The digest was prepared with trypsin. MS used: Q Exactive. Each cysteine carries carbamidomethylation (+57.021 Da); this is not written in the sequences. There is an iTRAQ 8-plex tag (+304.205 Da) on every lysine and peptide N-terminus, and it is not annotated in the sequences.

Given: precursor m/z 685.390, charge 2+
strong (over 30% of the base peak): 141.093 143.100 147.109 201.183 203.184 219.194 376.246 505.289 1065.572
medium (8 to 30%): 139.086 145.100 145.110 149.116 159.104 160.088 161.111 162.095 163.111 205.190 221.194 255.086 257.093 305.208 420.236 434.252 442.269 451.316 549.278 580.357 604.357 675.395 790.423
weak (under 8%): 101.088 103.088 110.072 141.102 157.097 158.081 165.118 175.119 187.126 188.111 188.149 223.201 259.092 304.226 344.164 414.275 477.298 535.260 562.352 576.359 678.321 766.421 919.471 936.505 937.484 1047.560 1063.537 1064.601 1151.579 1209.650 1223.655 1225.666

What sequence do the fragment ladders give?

A precursor at m/z 685.390 with charge 2+ means a neutral mass of 1368.765 Da.

We read the y series from the C-terminus, starting from water plus a proton (19.018):
y1 451.316: +432.298 = K(+304.21)
y2 580.357: +129.041 = E
y? 766.421: +186.064 = possibly W, or A + D, or E + G (order not shown)
Gap between the last y ion and the whole peptide (MH+): 603.35 = possibly L/I + W, after taking off the terminal +304.21 (order not shown)

b series from the N-terminal end, starting value H+ (1.007):
b1 376.246: +375.239 = A with the terminal +304.21
b2 505.289: +129.043 = E
b3 604.357: +99.068 = V
b4 675.395: +71.038 = A
b5 790.423: +115.028 = D
b6 919.471: +129.048 = E
From the last b ion to the whole peptide (MH+, less water): 432.29 = K(+304.21)

The matched peptide reads AEVADEK and has a calculated mass of 1368.771 Da.

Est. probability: 99%
Peaks accounted for:
376.246,b1
505.289,b2
451.316,y1
305.208,whole tag
790.423,b5
604.357,b3
580.357,y2
675.395,b4
477.298,a2
919.471,b6
562.352,y2-H2O
576.359,a3
766.421,y4